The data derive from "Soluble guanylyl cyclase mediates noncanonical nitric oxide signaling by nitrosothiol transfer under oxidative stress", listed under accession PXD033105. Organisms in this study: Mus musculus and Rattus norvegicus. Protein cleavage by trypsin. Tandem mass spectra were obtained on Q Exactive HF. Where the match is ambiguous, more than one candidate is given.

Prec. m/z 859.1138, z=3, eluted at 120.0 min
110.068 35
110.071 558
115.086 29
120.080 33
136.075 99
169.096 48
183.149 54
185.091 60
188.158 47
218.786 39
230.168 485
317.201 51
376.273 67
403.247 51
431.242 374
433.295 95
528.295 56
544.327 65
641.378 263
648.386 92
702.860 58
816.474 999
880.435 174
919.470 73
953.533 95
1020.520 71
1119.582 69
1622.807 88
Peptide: [TMT6plex]-SNPLYDTVTTTEAHPASQGK[TMT6plex] [confident]
Modifications: a TMT 6/10/11-plex tag on the N-terminus and a TMT 6/10/11-plex tag on K20
Calculated mass: 2574.3331 Da
Intensity explained: 92%
From protein: Cell surface glycoprotein CD200 receptor 1 (Cd200r1, Q9ES58)
Location: 294-313
Residues whose order the peaks leave open: Y5-D6, T9-A13, P15-A16, S17-Q18
Peak assignments: immonium H (110.071), immonium Y (136.075), int PA (169.096), cleaved tag (230.168), b1 (317.201), y1 (376.273), a2 (403.247), b2 (431.242), y2 (433.295), b3 (528.295), y3-NH3 (544.327), b4 (641.378), y4 (648.386), y6 (816.474), b14²⁺ (880.435), b6 (919.470), y7 (953.533), b7 (1020.520), b8 (1119.582), b13 (1622.807)